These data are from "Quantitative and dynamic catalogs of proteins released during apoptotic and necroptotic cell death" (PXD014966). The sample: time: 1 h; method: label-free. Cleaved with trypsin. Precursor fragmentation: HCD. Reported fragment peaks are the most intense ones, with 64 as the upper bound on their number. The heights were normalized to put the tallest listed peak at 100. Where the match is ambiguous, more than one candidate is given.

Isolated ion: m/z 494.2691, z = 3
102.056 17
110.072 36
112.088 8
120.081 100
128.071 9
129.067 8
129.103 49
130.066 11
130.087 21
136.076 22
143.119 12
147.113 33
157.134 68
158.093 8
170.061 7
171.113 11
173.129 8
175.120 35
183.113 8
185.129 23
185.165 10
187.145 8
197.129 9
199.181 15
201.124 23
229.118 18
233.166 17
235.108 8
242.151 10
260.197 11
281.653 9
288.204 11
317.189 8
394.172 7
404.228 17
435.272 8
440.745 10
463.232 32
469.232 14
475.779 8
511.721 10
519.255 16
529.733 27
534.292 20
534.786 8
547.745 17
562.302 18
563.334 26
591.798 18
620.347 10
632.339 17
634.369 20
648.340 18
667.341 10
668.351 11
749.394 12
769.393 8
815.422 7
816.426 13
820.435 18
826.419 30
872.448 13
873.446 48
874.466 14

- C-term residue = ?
  Arginine, i.e. R.

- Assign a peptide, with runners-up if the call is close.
  PVEHVVADAGAFLR 99%

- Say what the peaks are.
  120.081: Imm-F
110.072: Imm-H
175.120: y1
463.232: b4
563.334: y5
634.369: y6
820.435: y8
562.302: b5
102.056: Imm-E
749.394: y7
288.204: y2
281.653: b5²⁺
197.129: b2
112.088: Imm-R-NH3
435.272: y3
158.093: y1-NH3

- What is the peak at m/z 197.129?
  Peak at m/z 197.129, assigned b2: the first 2 residues (PV), charge 1+.

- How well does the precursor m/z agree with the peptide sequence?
  Calculated m/z 494.2684 implies an error of +1.4 ppm.

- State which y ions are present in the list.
  y1, y2, y3, y5, y6, y7 and y8.